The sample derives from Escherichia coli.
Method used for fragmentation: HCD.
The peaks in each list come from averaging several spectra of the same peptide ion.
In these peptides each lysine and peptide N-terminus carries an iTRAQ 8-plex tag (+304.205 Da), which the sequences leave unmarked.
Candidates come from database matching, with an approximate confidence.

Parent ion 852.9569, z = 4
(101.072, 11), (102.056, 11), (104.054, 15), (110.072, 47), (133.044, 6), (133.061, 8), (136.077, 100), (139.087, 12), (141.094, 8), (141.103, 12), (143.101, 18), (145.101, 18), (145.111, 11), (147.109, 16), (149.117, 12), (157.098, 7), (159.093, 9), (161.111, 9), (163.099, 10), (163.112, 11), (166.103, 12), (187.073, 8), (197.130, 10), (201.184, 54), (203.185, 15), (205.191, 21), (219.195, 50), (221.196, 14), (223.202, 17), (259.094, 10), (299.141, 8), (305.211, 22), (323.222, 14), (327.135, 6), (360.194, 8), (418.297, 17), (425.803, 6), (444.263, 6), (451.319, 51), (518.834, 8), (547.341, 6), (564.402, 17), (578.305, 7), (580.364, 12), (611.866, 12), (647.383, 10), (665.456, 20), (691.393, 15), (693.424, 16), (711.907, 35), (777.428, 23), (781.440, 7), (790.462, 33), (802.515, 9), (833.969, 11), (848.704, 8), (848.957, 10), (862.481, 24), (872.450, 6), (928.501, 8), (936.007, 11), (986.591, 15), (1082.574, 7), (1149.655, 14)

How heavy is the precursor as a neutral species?
Applying (m/z − 1.00728) × 4 yields 3407.798 Da.

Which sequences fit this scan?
{"IKGEGEAEMLGFYEAMQNHTIK": "99%"}

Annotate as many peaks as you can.
imm(Y) (136.077), y1 (451.319), imm(H) (110.072), b8 2+ (711.907), b11 2+ (862.481), b9 2+ (777.428), whole tag (305.211), y3 (665.456), y2 (564.402), b1 (418.297), imm(M) (104.054), b6 2+ (611.866), b10 2+ (833.969), imm(Q) (101.072), imm(E) (102.056), b12 2+ (936.007), p-NH3 4+ iso1 (848.957), b7 2+ (647.383), y4 (802.515), internal GE (187.073), p-NH3 4+ (848.704), b4 2+ (518.834), b5 2+ (547.341), b2 2+ (425.803)

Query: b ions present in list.
b1, b2, b4, b5, b6, b7, b8, b9, b10, b11 and b12.

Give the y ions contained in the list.
y1, y2, y3 and y4.